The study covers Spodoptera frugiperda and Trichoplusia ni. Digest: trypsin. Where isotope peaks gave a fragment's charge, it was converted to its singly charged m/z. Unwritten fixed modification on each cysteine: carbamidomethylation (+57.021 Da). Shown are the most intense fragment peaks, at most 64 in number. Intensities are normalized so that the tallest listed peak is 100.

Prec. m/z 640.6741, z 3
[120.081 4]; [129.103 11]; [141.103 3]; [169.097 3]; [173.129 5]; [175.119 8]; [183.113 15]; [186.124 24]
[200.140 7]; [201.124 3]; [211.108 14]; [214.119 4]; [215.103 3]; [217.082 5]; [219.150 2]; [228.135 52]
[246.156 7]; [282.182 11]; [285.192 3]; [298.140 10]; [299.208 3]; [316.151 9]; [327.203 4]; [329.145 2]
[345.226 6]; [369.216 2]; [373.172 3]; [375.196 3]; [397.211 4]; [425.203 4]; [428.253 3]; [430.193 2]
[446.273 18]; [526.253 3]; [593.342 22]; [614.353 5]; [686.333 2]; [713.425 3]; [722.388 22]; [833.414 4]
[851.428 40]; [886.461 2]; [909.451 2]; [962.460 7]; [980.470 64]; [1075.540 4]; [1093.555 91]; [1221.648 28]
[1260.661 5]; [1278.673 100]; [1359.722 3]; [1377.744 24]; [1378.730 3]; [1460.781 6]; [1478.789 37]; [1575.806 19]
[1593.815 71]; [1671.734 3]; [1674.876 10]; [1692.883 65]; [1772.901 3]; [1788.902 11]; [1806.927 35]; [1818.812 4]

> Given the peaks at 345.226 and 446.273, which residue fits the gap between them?
gap=101.047; residue=threonine (T); residue mass=101.048

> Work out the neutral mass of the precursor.
With 1.00728 as the proton mass, (m/z − 1.00728) × 3 = 1919.000 Da.

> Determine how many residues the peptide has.
17 amino acid residues.

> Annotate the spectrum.
  175.119 y1 +R
  246.156 y2 +A
  345.226 y3 +V
  446.273 y4 +T
  593.342 y5 +F
  722.388 y6 +E
  851.428 y7 +E
  980.470 y8 +E
  1093.555 y9 +L
  1221.648 y10 +K
  1278.673 y11 +G
  1377.744 y12 +V
  1478.789 y13 +T
  1593.815 y14 +D
  1692.883 y15 +V
  1806.927 y16 +N
  228.135 b2 +LN
  327.203 b3 +V
  1575.806 b14
  1674.876 b15 +V
  833.414 y7-H2O
  962.460 y8-H2O
  1075.540 y9-H2O
  1260.661 y11-H2O
  1359.722 y12-H2O
  1460.781 y13-H2O
  1788.902 y16-H2O
  211.108 b2-NH3
  425.203 b4-NH3
  526.253 b5-NH3
  200.140 a2
  299.208 a3
  173.129 int TV-CO
  183.113 int TV-H2O
  186.124 int GK
  201.124 int TV
  214.119 int NV
  215.103 int VD
  217.082 int DT
  285.192 int VGK
  298.140 int VDT-H2O
  316.151 int VDT
  329.145 int NVD
  373.172 int DTVG
  428.253 int GKLE
  430.193 int NVDT
  120.081 immonium F

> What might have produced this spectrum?
LNVDTVGKLEEEFTVAR, confident, 99%

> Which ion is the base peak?
The peak at m/z 1278.673 belongs to y11, i.e. the last 11 residues (GKLEEEFTVAR), charge 1+.

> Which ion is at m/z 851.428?
m/z 851.428 is assigned as y7, that is, the last 7 residues (EEFTVAR), charge 1+.

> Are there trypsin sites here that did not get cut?
1, after K8.